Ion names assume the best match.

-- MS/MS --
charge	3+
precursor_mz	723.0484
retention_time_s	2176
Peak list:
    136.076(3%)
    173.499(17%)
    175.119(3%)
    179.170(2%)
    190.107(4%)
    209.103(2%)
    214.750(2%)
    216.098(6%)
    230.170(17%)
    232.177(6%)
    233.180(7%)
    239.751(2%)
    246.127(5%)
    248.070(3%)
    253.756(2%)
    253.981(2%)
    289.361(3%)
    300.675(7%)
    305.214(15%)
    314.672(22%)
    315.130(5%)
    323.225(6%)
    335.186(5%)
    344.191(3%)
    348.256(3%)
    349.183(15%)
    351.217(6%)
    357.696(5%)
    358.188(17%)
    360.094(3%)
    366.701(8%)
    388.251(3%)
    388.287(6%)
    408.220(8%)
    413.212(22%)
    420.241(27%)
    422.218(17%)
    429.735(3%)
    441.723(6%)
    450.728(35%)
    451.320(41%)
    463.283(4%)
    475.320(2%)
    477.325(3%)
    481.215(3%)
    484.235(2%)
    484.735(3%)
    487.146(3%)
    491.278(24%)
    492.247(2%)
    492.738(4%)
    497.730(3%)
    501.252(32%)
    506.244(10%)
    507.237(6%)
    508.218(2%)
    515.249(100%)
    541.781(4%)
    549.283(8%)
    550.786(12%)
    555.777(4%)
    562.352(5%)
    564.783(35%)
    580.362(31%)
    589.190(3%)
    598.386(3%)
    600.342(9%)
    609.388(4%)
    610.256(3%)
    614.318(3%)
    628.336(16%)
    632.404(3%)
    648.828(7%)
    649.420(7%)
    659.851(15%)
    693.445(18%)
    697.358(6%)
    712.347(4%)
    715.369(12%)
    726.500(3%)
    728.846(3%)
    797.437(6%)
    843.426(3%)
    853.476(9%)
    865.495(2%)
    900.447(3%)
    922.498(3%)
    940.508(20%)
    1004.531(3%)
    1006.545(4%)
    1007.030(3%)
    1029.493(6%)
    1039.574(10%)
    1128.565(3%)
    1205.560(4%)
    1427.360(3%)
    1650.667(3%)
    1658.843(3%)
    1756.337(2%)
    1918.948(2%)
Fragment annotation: 451.320 -> y1, 580.362 -> y2, 693.445 -> y3, 853.476 -> y4, 940.508 -> y5, 1039.574 -> y6, 420.241 -> b1, 491.278 -> b2, 628.336 -> b3, 314.672 -> b3^2, 715.369 -> b4, 358.188 -> b4^2, 843.426 -> b5, 422.218 -> b5^2, 900.447 -> b6, 450.728 -> b6^2, 1029.493 -> b7, 515.249 -> b7^2, 1128.565 -> b8, 564.783 -> b8^2, 614.318 -> b9^2, 562.352 -> y2-H2O, 922.498 -> y5-H2O, 1658.843 -> y12-H2O, 697.358 -> b4-H2O, 349.183 -> b4-H2O^2, 413.212 -> b5-H2O^2, 441.723 -> b6-H2O^2, 506.244 -> b7-H2O^2, 555.777 -> b8-H2O^2, 648.828 -> b10-H2O^2, 728.846 -> b11-H2O^2, 463.283 -> a2, 600.342 -> a3, 209.103 -> internal-AH, 216.098 -> internal-SQ, 248.070 -> internal-SC(cam), 315.130 -> internal-QGE, 305.214 -> whole tag
Leading candidate: (tmtpro)-DAHSQGEVVSC(cam)LEK(tmtpro) [0.99]
Modified residues: a TMTpro tag on the N-terminus, carbamidomethylation on C11 and a TMTpro tag on K14
Molecular formula: C79[13C]14H153N21[15N]4O31S
Calculated monoisotopic mass: 2166.1236 Da
Intensity explained: 65%
Bond coverage: 13 of 13
Protein: Golgi apparatus protein 1 (Glg1, Q62638)
Species: Rattus norvegicus
Order not shown by the fragments: none

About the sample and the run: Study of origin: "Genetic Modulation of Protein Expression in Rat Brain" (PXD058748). Source organism: Rattus norvegicus. Conditions of this sample: material: whole brain. enzyme=trypsin. Fragment spectra were generated by HCD and measured on Orbitrap Fusion.